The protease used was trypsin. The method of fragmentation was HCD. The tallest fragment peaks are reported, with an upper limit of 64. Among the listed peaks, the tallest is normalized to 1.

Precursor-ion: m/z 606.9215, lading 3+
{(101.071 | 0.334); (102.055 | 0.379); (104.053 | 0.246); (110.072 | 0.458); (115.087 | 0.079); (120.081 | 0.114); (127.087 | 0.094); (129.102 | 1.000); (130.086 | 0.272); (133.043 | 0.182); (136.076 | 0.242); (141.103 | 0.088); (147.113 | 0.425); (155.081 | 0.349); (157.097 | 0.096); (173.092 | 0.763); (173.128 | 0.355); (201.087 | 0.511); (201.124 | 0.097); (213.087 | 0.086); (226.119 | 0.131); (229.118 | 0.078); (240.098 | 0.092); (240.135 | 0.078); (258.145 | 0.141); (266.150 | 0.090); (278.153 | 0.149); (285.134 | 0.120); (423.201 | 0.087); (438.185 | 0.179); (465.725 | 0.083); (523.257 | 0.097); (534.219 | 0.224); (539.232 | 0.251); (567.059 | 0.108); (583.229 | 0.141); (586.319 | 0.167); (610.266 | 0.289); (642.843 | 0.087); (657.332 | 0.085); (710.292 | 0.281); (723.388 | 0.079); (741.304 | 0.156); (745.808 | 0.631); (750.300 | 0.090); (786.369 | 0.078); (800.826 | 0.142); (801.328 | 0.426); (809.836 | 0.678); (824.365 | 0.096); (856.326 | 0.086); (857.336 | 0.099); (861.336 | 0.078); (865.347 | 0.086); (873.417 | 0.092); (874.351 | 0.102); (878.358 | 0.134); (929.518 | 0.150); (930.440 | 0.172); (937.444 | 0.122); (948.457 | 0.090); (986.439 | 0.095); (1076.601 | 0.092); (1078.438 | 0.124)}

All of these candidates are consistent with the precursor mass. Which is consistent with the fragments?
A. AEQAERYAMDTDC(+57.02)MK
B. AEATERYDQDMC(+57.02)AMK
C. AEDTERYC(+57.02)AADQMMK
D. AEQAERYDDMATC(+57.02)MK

D, i.e. AEQAERYDDMATC(+57.02)MK.

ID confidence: 99%
What each peak is: immonium Q at 101.071, immonium E at 102.055, immonium M at 104.053, y1-H2O at 129.102, y1-NH3 at 130.086, immonium C(cam) at 133.043, immonium Y at 136.076, y1 at 147.113, a2 at 173.092, b2 at 201.087, y2 at 278.153, y3 at 438.185, y4 at 539.232, y5 at 610.266, y11 2+ at 710.292, y6 at 741.304, y12 2+ at 745.808, y13-H2O 2+ at 800.826, y13-NH3 2+ at 801.328, y13 2+ at 809.836, y7 at 856.326, y14-H2O 2+ at 865.347, y14 2+ at 874.351, b9 at 1078.438